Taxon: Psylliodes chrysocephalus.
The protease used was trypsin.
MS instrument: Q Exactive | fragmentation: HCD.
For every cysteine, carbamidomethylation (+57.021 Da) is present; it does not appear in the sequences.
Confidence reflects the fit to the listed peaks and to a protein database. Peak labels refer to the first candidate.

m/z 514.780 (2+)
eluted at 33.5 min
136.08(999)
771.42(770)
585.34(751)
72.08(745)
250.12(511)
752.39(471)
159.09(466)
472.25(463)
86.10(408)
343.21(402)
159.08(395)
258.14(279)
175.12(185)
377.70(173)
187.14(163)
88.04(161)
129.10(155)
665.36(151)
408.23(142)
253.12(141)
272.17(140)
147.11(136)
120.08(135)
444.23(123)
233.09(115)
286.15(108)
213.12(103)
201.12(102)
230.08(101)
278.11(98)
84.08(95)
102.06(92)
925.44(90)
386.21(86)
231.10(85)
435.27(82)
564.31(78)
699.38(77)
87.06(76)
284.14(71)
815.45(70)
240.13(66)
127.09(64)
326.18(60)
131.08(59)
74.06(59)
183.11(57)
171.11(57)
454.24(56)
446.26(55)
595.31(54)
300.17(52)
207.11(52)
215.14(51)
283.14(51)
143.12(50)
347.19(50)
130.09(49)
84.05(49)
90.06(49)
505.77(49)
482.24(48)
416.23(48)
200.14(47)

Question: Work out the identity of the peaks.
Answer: 175.12 [y1] | 343.21 [y3] | 472.25 [y4] | 585.34 [y5] | 771.42 [y6] | 386.21 [y6(2+)] | 159.08 [b2] | 258.14 [b3] | 444.23 [b4] | 326.18 [y3-17] | 454.24 [y4-18] | 377.70 [y6-17(2+)] | 240.13 [b3-18] | 74.06 [a1] | 131.08 [a2] | 416.23 [a4] | 505.77 [p-18(2+)] | 272.17 [int WL-28] | 286.15 [int VW] | 300.17 [int WL] | 72.08 [immonium V] | 84.05 [immonium E-18] | 86.10 [immonium L/I] | 102.06 [immonium E] | 159.09 [immonium W]

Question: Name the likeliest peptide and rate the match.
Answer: TGVWLEPAR, 0.99

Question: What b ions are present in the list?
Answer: b2, b3 and b4.